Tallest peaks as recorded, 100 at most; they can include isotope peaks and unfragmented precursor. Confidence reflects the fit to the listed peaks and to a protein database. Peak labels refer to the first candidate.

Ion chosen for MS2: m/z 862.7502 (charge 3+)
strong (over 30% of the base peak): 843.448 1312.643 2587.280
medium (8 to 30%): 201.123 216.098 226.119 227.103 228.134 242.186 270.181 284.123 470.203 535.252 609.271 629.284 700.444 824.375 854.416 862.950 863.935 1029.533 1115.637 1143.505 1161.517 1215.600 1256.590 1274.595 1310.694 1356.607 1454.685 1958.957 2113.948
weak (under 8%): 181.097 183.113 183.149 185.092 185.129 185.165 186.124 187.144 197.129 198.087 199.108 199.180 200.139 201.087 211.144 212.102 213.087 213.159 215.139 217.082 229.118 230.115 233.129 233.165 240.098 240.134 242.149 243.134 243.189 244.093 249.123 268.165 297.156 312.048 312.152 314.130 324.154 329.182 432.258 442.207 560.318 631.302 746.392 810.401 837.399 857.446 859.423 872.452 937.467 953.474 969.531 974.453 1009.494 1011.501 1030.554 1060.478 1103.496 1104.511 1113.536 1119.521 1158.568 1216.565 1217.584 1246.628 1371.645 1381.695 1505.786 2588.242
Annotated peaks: 212.10: b3, 268.17: int. LPG, 284.12: int. PGE, 324.15: int. PPE, 329.18: int. NTL, 432.26: y4, 470.20: int. PGEW, 535.25: b6, 560.32: y5, 746.39: y6, 843.45: y7, 1011.50: y8-H2O, 1029.53: y8, 1060.48: b11, 1143.51: b12-H2O, 1158.57: y9, 1161.52: b12, 1215.60: y10, 1216.57: y22^2+, 1256.59: b13-H2O, 1274.60: b13, 1312.64: y11, 1371.65: b14
Proposed peptide: GPGPPEPQEGNTLPGEWPWQASVR
Assignment confidence: secure
Modifications: none
Chemical formula: C116H168N32O36
Calculated mass: 2585.2299 Da
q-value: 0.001
Protein's organism: Mus musculus

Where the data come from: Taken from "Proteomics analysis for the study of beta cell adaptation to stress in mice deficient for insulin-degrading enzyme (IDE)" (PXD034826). Sample from Mus musculus. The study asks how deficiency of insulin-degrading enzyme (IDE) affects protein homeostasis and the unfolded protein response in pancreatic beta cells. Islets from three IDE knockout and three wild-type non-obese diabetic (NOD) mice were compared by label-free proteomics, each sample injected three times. Conditions of this sample: strain: NOD; material: pancreatic islets. Cleavage enzyme: trypsin. MS/MS acquired on timsTOF. Processing: isotope clusters collapsed and converted to charge 1; other peaks left as measured.